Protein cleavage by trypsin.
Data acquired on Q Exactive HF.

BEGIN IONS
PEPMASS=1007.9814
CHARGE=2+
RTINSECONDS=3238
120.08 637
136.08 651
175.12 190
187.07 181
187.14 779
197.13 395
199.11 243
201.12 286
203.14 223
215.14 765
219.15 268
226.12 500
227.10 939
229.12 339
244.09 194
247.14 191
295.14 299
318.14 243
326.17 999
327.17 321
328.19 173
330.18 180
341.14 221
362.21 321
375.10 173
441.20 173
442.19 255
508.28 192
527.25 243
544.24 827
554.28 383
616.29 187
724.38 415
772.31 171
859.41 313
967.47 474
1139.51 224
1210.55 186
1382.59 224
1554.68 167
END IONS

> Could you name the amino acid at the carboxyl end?
Residue: arginine (R).

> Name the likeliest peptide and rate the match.
TIFVTAGDAGN(deam)GADYWISR
Est. probability: 0.98
Alternative assignments: none close

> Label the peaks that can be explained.
187.14 -> a2 | 215.14 -> b2 | 136.08 -> Imm-Y | 120.08 -> Imm-F | 967.47 -> y8 | 724.38 -> y5 | 197.13 -> b2-H2O | 362.21 -> b3 | 1382.59 -> y13 | 1139.51 -> y10 | 244.09 -> int AGD | 175.12 -> y1 | 1210.55 -> y11 | 1554.68 -> y15